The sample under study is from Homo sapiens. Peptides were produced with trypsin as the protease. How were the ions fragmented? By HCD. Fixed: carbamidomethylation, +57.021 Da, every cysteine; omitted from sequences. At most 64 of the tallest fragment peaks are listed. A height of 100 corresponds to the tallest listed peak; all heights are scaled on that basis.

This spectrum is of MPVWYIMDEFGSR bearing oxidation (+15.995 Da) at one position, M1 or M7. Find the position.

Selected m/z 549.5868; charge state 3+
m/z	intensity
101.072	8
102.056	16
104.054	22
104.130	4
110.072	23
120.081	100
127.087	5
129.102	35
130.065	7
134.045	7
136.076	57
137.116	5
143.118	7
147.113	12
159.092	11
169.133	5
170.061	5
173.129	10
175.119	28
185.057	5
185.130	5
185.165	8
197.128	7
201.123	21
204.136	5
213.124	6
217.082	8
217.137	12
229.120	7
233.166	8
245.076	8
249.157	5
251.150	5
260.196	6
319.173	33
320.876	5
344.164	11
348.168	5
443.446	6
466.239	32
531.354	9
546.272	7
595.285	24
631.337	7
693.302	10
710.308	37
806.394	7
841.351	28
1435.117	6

Checked against b3 at 344.164, b5 at 693.302 and y7 at 841.351: M1 fits, no fit for M7. The modified site is M1, giving M[Oxidation]PVWYIMDEFGSR.

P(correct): 0.99
Fragment assignments: 175.119 is y1, 319.173 is y3, 466.239 is y4, 595.285 is y5, 710.308 is y6, 841.351 is y7, 344.164 is b3, 693.302 is b5, 806.394 is b6, 169.133 is internal PV-CO, 197.128 is internal PV, 217.082 is internal DE-CO, 245.076 is internal DE, 546.272 is internal PVWY, 102.056 is Imm-E, 104.054 is Imm-M, 120.081 is Imm-F, 136.076 is Imm-Y, 159.092 is Imm-W